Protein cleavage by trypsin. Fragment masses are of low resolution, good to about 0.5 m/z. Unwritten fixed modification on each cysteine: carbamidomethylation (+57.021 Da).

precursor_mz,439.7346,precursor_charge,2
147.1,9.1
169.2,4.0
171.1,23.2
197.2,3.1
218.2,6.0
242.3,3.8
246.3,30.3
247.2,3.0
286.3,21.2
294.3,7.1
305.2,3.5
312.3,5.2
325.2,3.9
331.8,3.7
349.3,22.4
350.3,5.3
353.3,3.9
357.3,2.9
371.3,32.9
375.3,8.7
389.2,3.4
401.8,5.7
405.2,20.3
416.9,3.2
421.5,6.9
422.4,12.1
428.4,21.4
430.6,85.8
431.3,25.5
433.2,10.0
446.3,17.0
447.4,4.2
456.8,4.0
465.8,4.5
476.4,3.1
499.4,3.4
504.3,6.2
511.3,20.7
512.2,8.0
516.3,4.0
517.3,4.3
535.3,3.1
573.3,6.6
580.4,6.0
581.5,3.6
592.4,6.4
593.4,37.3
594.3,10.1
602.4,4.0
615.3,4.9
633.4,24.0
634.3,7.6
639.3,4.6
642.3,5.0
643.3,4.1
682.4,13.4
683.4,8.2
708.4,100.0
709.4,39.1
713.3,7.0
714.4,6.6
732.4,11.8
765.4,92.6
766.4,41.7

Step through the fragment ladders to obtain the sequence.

The neutral mass calculated from the precursor m/z 439.7346 and charge 2+ is 877.455 Da.

y series, C-terminal residue first, counted from water plus a proton (19.018):
y1 147.1: +128.1 = K/Q
y2 246.3: +99.2 = V
y3 375.3: +129.0 = E
y4 446.3: +71.0 = A
y5 593.4: +147.1 = F
y6 708.4: +115.0 = D
y7 765.4: +57.0 = G
From the last y ion to the intact peptide (MH+): 113.1 = L/I

Stepping through the b ions from the N-terminus, beginning from a proton (1.007):
b2 171.1: +170.1 = a gap consistent with A + V, or G + L/I
b3 286.3: +115.2 = D
b4 433.2: +146.9 = F
b5 504.3: +71.1 = A
b6 633.4: +129.1 = E
b7 732.4: +99.0 = V
The last b ion falls 128.1 short of MH+ minus water, which corresponds to K/Q

The matched sequence, LGDFAEVK, has a theoretical mass of 877.455 Da. The ladders do not distinguish L from I or K from Q.

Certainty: 99%
Fragment annotation: y6 = 708.4; y7 = 765.4; precursor-18^2+ = 430.6; y7 13C = 766.4; y6 13C = 709.4; y5 = 593.4; y2 = 246.3; b6 = 633.4; b2 = 171.1; y4-18 = 428.4; b3 = 286.3; a4 = 405.2; y4 = 446.3; b7 = 732.4; y5 13C = 594.3; b4 = 433.2; y1 = 147.1; y3 = 375.3; b6 13C = 634.3; b5 = 504.3; b6-18 = 615.3; y4 13C = 447.4; y3-18 = 357.3